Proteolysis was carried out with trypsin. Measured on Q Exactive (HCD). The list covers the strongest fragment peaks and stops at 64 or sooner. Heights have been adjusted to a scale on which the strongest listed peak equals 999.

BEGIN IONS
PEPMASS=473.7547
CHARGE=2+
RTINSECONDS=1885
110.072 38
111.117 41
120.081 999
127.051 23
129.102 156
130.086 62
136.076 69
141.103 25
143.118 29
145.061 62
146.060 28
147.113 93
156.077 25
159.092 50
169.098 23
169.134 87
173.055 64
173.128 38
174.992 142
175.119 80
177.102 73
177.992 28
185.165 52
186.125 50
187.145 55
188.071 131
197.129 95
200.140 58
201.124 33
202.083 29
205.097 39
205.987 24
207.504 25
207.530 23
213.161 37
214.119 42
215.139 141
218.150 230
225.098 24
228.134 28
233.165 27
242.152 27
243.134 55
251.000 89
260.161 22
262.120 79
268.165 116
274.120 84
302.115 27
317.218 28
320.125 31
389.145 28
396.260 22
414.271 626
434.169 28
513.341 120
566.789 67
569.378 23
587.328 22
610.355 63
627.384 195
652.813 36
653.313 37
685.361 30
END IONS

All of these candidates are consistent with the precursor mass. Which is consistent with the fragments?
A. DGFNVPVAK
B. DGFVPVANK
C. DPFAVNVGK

A - DGFNVPVAK.

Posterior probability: 99%
Fragment annotation:
m/z 147.113: y1
m/z 218.150: y2
m/z 317.218: y3
m/z 414.271: y4
m/z 513.341: y5
m/z 627.384: y6
m/z 173.055: b2
m/z 320.125: b3
m/z 434.169: b4
m/z 129.102: y1-H2O
m/z 130.086: y1-NH3
m/z 200.140: y2-H2O
m/z 201.124: y2-NH3
m/z 396.260: y4-H2O
m/z 610.355: y6-NH3
m/z 302.115: b3-H2O
m/z 145.061: a2
m/z 169.134: internal VP-CO
m/z 177.102: internal GF-CO
m/z 186.125: internal NV-CO
m/z 197.129: internal VP
m/z 205.097: internal GF
m/z 214.119: internal NV
m/z 262.120: internal FN
m/z 268.165: internal PVA
m/z 120.081: imm. F